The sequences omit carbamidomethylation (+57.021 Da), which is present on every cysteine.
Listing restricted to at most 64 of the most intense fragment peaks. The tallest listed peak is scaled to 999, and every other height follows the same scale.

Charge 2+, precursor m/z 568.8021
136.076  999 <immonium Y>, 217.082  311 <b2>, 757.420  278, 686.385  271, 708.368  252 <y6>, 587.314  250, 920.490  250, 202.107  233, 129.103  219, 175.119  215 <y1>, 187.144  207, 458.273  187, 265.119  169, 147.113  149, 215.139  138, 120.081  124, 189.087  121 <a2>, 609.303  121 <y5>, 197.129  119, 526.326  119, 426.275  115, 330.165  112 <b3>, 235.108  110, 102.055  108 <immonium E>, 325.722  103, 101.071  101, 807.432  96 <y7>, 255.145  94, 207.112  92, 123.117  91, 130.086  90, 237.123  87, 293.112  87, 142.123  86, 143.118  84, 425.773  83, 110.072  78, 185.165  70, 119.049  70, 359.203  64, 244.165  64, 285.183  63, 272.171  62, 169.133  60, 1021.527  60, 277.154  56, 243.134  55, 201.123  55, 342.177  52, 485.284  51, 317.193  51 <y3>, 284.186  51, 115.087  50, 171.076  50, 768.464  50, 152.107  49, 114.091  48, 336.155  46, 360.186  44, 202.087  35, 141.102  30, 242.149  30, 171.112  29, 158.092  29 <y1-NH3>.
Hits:
1. SELVVYEAAR [0.99]
Modified residues: none
Calculated monoisotopic mass: 1135.5873 Da
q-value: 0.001
Protein: Gamma-coat protein (PTTT1_LOCUS44945, A0A8J9T4H5)
Residues: 290-299
Probable co-eluting peptide: LTYAVEVSPR, 2+, precursor 567.81. Ions: 215.139 -> b2; 272.171 -> y2; 359.203 -> y3; 458.273 -> y4; 587.314 -> y5; 686.385 -> y6; 757.420 -> y7; 920.490 -> y8; 1021.527 -> y9

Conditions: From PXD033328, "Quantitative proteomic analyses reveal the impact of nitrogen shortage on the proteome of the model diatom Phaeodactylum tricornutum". This sample is of Phaeodactylum tricornutum origin. Conditions of this sample: strain: Pt1 CCMP2561; material: cells; time: 7 days. The digesting enzyme was trypsin. Instrument = Q Exactive HF; fragmentation = HCD.